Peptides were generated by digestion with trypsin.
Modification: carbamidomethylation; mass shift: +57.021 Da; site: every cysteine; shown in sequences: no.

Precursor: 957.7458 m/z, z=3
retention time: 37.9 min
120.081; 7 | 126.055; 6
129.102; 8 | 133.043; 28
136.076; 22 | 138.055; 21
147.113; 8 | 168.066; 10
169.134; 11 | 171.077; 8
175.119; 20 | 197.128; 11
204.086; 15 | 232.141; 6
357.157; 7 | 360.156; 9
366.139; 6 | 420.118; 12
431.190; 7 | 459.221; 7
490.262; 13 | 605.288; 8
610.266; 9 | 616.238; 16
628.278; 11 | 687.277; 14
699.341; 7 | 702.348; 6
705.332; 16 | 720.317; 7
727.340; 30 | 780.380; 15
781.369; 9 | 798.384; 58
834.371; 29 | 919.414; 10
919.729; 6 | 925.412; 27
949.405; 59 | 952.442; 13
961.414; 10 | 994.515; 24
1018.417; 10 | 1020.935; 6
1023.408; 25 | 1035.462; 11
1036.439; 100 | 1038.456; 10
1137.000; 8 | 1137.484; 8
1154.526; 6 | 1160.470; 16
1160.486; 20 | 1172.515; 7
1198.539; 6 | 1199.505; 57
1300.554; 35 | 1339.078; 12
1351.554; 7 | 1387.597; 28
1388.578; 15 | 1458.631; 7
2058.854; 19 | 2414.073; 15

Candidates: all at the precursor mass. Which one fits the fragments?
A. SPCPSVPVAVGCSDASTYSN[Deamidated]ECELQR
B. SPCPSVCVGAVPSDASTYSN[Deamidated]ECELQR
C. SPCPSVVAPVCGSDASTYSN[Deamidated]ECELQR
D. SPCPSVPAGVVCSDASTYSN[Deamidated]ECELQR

The answer is C. How many b and y ions does each candidate match? 11 for A, 10 for B, 14 for C and 12 for D.

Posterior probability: 99%
Interpreted peaks:
* 175.12 = y1
* 705.33 = y5
* 834.37 = y6
* 949.41 = y7
* 1036.44 = y8
* 1199.51 = y9
* 1300.55 = y10
* 1387.60 = y11
* 1458.63 = y12
* 628.28 = b6
* 727.34 = b7
* 798.38 = b8
* 994.52 = b10
* 1154.53 = b11
* 1018.42 = y8-H2O
* 610.27 = b6-H2O
* 780.38 = b8-H2O
* 169.13 = int. PV-CO
* 197.13 = int. PV
* 420.12 = int. CGSD
* 616.24 = int. PVCGSD
* 133.04 = C(cam) immonium
* 136.08 = Y immonium